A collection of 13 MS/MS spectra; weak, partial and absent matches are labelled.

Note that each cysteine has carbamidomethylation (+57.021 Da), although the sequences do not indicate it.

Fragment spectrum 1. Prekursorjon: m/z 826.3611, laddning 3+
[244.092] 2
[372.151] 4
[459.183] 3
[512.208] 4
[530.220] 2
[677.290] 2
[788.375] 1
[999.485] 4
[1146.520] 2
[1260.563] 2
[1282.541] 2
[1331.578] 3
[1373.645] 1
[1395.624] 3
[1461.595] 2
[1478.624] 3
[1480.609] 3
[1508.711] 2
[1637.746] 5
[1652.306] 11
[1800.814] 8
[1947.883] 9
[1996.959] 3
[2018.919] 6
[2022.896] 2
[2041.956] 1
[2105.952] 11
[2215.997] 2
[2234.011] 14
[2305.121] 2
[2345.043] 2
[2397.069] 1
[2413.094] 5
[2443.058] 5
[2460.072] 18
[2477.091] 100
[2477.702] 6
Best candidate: none found

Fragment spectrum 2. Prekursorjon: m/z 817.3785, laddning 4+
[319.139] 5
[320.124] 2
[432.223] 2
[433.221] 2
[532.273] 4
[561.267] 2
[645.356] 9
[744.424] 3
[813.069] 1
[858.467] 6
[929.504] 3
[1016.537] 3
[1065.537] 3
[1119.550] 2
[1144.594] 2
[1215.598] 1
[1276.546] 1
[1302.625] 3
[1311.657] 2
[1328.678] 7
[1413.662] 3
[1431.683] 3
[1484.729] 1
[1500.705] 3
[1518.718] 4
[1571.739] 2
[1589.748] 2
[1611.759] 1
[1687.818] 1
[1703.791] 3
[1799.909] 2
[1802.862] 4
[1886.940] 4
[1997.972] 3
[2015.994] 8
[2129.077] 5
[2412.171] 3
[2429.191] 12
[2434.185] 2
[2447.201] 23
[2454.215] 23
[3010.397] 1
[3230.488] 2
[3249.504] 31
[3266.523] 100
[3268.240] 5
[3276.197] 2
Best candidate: QQTQHAVEGDCDIHVLKQDGQFSVLFTK with a calcium ion in place of two protons (+37.947 Da); the site is not settled - toss-up
Interpreted peaks:
3010.397 → y26+
3266.523 → precursor+

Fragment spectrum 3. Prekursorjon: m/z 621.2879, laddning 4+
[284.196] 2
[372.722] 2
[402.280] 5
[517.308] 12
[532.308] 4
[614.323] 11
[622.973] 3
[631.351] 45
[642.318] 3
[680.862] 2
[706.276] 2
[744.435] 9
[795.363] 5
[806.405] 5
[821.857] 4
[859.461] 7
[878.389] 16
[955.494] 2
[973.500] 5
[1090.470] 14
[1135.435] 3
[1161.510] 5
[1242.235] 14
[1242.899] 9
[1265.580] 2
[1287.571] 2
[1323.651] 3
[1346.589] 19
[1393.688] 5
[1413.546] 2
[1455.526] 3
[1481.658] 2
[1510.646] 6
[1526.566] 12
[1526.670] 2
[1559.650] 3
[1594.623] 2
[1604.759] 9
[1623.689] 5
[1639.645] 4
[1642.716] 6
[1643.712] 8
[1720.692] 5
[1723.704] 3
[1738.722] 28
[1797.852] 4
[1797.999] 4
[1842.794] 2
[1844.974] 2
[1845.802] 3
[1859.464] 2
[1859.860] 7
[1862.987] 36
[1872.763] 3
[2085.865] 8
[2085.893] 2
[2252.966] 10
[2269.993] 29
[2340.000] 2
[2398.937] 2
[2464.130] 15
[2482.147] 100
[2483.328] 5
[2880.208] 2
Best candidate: VIAINVDDPDAANYNDINDVKR with a calcium ion in place of two protons (+37.947 Da); the site is not settled - very likely
Species: Homo sapiens
Interpreted peaks:
402.280 → y3+
517.308 → y4+
631.351 → y5+
744.435 → y6+
372.722 → y6++
859.461 → y7+
973.500 → y8+
1604.759 → y14+
1872.763 → y16+
2085.865 → y18+
2269.993 → y20+
284.196 → b3+
878.389 → b8+
1090.470 → b10+
1161.510 → b11+
1346.589 → b13+
1623.689 → b15+
1738.722 → b16+
614.323 → y5-NH3+
955.494 → y8-H2O+
2252.966 → y20-NH3+
1720.692 → b16-H2O+
2482.147 → precursor+

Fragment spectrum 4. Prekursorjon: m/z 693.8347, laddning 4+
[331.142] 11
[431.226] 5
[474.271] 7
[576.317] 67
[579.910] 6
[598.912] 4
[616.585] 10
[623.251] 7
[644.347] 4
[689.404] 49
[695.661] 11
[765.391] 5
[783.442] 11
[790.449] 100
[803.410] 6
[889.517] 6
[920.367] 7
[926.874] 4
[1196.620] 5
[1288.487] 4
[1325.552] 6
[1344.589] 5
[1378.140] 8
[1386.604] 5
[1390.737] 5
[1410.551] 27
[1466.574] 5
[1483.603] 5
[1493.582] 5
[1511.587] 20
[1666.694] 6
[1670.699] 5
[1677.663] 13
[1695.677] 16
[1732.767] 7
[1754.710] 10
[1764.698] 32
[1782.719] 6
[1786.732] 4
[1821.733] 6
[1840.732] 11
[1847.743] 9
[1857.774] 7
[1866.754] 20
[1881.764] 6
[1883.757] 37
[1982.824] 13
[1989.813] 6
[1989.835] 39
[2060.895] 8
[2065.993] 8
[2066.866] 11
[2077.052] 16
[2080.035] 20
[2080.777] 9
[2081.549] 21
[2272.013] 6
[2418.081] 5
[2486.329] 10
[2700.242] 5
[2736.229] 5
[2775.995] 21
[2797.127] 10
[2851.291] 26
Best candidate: APSVFPLAPCCGDTPSSTVTLGCLVK, carrying a potassium ion in place of a proton (+37.956 Da) at an undetermined site - toss-up
Interpreted peaks:
576.317 → y5+
689.404 → y6+
790.449 → y7+
889.517 → y8+
1732.767 → y16+
1989.835 → y18+
2060.895 → y19+
2418.081 → y22+
783.442 → b8+
1410.551 → b13+
1511.587 → b14+
1695.677 → b16+
1782.719 → b17+
1883.757 → b18+
1982.824 → b19+
1493.582 → b14-H2O+
1677.663 → b16-H2O+
1764.698 → b17-H2O+
1483.603 → a14+
331.142 → int(LGC)
431.226 → int(PSVF)

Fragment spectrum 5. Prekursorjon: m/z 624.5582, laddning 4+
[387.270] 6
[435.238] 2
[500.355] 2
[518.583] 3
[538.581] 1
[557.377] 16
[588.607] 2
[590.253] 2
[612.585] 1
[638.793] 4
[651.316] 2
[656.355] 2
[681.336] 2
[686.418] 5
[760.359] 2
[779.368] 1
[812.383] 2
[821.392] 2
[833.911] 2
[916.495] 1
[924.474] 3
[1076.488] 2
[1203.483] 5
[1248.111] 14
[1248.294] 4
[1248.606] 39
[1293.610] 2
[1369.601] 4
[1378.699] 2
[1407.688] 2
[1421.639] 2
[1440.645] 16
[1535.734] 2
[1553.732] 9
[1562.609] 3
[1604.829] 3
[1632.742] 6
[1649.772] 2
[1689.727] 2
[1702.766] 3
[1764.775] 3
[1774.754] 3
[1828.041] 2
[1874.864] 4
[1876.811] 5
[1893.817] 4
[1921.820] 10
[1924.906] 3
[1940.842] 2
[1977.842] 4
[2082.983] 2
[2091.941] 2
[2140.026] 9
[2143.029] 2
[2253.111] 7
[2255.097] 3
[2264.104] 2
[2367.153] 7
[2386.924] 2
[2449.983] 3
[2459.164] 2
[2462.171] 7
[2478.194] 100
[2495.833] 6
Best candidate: QNLSKEELIAELQDCEGLIVR with a calcium ion in place of two protons (+37.947 Da) (unlocalised) - very likely
Species: Homo sapiens
Interpreted peaks:
387.270 → y3+
500.355 → y4+
557.377 → y5+
686.418 → y6+
1369.601 → y11+
1440.645 → y12+
1553.732 → y13+
833.911 → y14++
1924.906 → y16+
2140.026 → y18+
2253.111 → y19+
2367.153 → y20+
1649.772 → b14+
812.383 → b7-NH3+
924.474 → b8-H2O+
1632.742 → b14-NH3+
1921.820 → b16-NH3+
1977.842 → b17-H2O+
1248.111 → precursor++
1248.606 → precursor++ M+1

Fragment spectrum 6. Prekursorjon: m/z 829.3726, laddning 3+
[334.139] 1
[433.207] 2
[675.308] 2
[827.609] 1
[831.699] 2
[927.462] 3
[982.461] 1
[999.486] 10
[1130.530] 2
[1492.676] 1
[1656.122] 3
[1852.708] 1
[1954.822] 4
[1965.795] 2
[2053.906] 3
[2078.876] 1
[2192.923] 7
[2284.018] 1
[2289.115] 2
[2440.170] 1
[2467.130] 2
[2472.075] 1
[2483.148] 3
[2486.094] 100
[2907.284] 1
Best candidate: GFEVVYMTEPIDEYCVQQLK + a potassium ion in place of a proton (+37.956 Da) (site open) - toss-up
Interpreted peaks:
1954.822 → y15+
2053.906 → y16+
334.139 → b3+
433.207 → b4+
2486.094 → precursor+

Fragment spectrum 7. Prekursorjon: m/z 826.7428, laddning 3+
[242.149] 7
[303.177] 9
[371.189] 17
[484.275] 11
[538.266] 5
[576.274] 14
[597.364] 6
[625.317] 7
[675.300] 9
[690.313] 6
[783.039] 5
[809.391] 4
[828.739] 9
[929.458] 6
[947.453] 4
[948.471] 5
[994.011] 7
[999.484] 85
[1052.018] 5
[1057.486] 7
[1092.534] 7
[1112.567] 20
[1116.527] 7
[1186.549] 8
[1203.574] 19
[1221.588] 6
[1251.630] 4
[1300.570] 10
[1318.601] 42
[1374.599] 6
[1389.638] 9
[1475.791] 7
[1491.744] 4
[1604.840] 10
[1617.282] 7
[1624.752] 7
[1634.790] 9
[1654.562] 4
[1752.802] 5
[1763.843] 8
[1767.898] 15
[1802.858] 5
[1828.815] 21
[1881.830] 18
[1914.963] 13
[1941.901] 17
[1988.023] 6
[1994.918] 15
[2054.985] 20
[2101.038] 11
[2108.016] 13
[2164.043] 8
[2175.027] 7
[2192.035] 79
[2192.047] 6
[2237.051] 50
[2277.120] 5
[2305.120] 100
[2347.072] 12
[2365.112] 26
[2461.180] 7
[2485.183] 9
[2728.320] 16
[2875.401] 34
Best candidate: no peptide assigned

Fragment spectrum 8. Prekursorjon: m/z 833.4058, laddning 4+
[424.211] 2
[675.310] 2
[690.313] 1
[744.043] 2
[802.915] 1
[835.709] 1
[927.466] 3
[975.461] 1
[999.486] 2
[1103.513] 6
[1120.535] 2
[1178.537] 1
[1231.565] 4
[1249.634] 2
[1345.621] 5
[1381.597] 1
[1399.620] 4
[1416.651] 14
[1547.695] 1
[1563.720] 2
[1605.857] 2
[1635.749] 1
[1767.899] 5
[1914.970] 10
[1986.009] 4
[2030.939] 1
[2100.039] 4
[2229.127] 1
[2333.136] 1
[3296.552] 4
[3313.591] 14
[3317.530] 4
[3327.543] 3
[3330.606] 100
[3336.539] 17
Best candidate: ADNKFNK[Formyl]EQQNAFYEILHLPNLNEEQR - long shot
Interpreted peaks:
675.310 → y5+
999.486 → y8+
1249.634 → y10+
802.915 → y13++
1767.899 → y14+
1914.970 → y15+
1986.009 → y16+
2100.039 → y17+
690.313 → b6+
975.461 → b8+
1103.513 → b9+
1231.565 → b10+
1345.621 → b11+
1416.651 → b12+
1563.720 → b13+
1399.620 → b12-NH3+
3330.606 → precursor+

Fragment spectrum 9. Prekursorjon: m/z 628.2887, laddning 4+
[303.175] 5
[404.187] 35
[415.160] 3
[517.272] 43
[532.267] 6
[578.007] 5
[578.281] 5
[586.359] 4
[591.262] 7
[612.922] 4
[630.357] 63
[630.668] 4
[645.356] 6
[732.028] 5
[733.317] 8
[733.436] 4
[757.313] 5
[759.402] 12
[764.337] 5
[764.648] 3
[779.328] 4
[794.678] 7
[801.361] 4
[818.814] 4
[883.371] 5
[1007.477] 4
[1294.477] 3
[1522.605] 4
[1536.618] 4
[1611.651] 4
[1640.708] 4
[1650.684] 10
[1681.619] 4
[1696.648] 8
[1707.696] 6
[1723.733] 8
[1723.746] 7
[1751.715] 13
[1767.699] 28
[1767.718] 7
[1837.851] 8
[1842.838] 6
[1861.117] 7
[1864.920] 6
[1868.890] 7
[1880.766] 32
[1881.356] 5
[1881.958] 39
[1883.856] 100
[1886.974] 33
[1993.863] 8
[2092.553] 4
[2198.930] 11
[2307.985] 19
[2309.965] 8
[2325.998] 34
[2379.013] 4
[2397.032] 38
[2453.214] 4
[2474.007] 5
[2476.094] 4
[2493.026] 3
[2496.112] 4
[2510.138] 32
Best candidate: IAQLEEELEEEQGNTELINDR, carrying a potassium ion in place of a proton (+37.956 Da) at an undetermined site - toss-up
Interpreted peaks:
404.187 → y3+
517.272 → y4+
630.357 → y5+
759.402 → y6+
2325.998 → y19+
2397.032 → y20+
1536.618 → b13+
1650.684 → b14+
1751.715 → b15+
1880.766 → b16+
1993.863 → b17+
2307.985 → y19-H2O+
2379.013 → y20-H2O+
1723.733 → a15+

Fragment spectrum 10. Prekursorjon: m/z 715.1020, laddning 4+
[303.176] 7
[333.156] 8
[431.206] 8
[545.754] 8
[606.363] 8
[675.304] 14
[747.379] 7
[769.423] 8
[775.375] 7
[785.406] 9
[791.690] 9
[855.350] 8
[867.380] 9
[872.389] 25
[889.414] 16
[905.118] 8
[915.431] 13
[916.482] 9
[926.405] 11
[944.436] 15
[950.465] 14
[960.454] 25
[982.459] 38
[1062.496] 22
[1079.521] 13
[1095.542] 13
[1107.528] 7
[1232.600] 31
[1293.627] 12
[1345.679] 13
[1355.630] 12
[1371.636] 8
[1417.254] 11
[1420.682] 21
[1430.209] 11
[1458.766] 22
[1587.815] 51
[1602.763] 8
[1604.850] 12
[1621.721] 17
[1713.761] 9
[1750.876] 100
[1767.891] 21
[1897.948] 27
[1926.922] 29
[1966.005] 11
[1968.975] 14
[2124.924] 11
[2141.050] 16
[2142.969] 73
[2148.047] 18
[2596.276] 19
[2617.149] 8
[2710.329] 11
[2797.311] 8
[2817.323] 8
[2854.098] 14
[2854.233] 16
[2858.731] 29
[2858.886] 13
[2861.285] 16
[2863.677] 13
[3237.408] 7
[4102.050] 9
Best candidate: FNKEQQNAFYEILHLPN[Ammonia-loss]LNEEQR - likely
Interpreted peaks:
303.176 → y2+
675.304 → y5+
982.459 → y8+
1095.542 → y9+
1232.600 → y10+
1345.679 → y11+
1458.766 → y12+
1587.815 → y13+
1750.876 → y14+
1897.948 → y15+
1968.975 → y16+
2596.276 → y21+
2710.329 → y22+
775.375 → b6+
889.414 → b7+
960.454 → b8+
1107.528 → b9+
785.406 → y13-H2O++
872.389 → b7-NH3+
545.754 → b9-NH3++
747.379 → a6+
1079.521 → a9+
333.156 → int(NAF)

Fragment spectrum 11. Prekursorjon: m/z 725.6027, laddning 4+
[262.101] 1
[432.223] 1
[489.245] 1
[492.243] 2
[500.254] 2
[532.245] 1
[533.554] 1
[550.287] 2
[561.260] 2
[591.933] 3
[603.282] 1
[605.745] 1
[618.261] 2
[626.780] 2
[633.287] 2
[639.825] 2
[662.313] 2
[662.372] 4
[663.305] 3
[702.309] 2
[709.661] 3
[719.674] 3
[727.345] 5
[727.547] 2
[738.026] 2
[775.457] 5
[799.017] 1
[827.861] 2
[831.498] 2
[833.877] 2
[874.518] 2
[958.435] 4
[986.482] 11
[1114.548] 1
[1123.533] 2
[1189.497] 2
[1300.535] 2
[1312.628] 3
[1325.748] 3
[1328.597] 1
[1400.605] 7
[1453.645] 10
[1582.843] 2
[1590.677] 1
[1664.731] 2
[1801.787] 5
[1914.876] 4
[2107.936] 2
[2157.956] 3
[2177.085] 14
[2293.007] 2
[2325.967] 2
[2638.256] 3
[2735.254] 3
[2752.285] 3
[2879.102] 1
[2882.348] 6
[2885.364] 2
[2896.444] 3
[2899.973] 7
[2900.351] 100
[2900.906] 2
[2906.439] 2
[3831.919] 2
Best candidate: FNKEQQNAFYEILHLPNLTEEQR, carrying a potassium ion in place of a proton (+37.956 Da) at an undetermined site - toss-up
Interpreted peaks:
432.223 → y3+
561.260 → y4+
662.313 → y5+
986.482 → y8+
550.287 → y9++
2638.256 → y21+
2752.285 → y22+
2735.254 → y22-NH3+
2107.936 → b17-NH3+

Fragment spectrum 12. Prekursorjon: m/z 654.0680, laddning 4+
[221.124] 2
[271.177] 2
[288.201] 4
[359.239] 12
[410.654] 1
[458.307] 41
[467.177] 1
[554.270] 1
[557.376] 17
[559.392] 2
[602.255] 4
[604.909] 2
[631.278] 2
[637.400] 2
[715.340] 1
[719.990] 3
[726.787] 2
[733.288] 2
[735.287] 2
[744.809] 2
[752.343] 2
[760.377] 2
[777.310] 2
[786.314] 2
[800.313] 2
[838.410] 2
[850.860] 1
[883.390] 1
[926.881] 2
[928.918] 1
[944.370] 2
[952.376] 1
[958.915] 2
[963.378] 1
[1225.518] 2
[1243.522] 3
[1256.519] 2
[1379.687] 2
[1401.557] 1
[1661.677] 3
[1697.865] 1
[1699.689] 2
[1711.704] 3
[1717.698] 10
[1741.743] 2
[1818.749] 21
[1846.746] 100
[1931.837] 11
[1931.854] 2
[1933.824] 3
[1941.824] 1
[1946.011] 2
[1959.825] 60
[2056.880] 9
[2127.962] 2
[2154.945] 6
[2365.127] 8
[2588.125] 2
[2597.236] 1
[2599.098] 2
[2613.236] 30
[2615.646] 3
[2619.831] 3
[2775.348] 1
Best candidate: TFSHELSDFGLESTAGEIPVVAIR with a potassium ion in place of a proton (+37.956 Da); the site is not settled - very likely
Species: Homo sapiens
Interpreted peaks:
288.201 → y2+
359.239 → y3+
458.307 → y4+
557.376 → y5+
1379.687 → y13+
2365.127 → y22+
602.255 → b5+
715.340 → b6+
1401.557 → b12+
744.809 → b13++
1717.698 → b16+
1846.746 → b17+
1959.825 → b18+
2056.880 → b19+
271.177 → y2-NH3+
637.400 → y6-NH3+
786.314 → b14-H2O++
1699.689 → b16-H2O+
1941.824 → b18-H2O+
221.124 → a2+
1818.749 → a17+
1931.837 → a18+
2613.236 → precursor+

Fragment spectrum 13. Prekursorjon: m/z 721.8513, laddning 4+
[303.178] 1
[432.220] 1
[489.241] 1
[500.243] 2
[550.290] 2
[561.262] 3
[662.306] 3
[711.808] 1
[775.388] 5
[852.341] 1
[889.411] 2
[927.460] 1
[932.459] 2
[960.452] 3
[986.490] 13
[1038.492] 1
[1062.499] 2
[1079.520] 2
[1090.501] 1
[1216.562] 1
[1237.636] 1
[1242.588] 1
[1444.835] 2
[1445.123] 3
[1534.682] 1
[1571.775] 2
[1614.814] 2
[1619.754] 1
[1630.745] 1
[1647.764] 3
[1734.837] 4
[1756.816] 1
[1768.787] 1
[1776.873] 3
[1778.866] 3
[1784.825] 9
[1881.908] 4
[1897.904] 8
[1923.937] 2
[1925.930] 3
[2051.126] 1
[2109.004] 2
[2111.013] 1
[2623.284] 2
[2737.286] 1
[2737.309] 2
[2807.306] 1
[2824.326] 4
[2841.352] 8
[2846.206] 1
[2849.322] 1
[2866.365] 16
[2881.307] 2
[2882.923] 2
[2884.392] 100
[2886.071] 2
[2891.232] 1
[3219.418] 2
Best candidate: none found

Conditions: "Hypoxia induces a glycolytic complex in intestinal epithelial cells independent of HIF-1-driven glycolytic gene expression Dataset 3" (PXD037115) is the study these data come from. Derived from Homo sapiens. Peptides were produced with trypsin as the protease. Data were collected on Q Exactive. Processing: isotope clusters collapsed and converted to charge 1; other peaks left as measured.